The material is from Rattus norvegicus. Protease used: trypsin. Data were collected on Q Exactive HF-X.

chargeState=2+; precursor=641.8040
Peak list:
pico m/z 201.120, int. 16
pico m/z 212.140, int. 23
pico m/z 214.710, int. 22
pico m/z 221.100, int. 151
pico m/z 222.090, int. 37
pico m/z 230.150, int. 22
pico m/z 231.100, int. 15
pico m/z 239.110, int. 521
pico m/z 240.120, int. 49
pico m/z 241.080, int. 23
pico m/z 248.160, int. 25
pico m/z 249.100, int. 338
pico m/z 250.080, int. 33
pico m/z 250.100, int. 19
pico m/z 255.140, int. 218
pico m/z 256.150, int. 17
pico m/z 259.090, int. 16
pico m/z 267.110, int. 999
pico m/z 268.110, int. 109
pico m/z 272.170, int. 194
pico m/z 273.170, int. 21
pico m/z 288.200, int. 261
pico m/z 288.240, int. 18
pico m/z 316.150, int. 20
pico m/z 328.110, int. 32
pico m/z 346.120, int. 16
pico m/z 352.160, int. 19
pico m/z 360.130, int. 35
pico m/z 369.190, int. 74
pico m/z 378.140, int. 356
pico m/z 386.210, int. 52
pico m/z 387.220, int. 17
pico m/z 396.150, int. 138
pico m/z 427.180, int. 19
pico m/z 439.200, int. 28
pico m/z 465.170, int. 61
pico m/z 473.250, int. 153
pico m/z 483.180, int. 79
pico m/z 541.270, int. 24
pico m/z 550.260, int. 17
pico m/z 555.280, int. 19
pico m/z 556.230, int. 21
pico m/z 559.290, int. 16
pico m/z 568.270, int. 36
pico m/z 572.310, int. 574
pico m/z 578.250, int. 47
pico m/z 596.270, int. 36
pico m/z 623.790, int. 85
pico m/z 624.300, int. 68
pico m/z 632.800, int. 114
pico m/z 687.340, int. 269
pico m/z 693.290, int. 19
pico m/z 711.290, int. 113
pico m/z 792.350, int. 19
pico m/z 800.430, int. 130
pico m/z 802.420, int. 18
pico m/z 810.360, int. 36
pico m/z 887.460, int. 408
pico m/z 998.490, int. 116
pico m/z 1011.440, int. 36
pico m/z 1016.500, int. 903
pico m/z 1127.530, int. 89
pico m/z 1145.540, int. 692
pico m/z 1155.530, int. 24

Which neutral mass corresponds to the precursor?
In daltons, 1281.593, from (m/z − 1.00728) × 2.

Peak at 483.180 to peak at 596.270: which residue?
The step is 113.090; leucine or isoleucine (L/I) has residue mass 113.084 and matches it.

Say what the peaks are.
272.170 is y2, 386.210 is y3, 473.250 is y4, 572.310 is y5, 687.340 is y6, 800.430 is y7, 887.460 is y8, 1016.500 is y9, 1145.540 is y10, 267.110 is b2, 396.150 is b3, 483.180 is b4, 596.270 is b5, 711.290 is b6, 810.360 is b7, 1011.440 is b9, 369.190 is y3-NH3, 555.280 is y5-NH3, 998.490 is y9-H2O, 1127.530 is y10-H2O, 249.100 is b2-H2O, 378.140 is b3-H2O, 465.170 is b4-H2O, 578.250 is b5-H2O, 693.290 is b6-H2O, 792.350 is b7-H2O, 239.110 is a2, 568.270 is a5, 632.800 is prec-H2O++, 241.080 is int. EE-H2O, 259.090 is int. EE, 316.150 is int. SLD

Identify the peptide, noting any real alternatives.
  HEESLDVSNPR	99%

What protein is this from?
Cytochrome P450 2C12, female-specific (Cyp2c12, P11510), residues 251 to 261; number of other genes with the same peptide: 1.

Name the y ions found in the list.
y2, y3, y4, y5, y6, y7, y8, y9 and y10.

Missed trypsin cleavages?
There are none.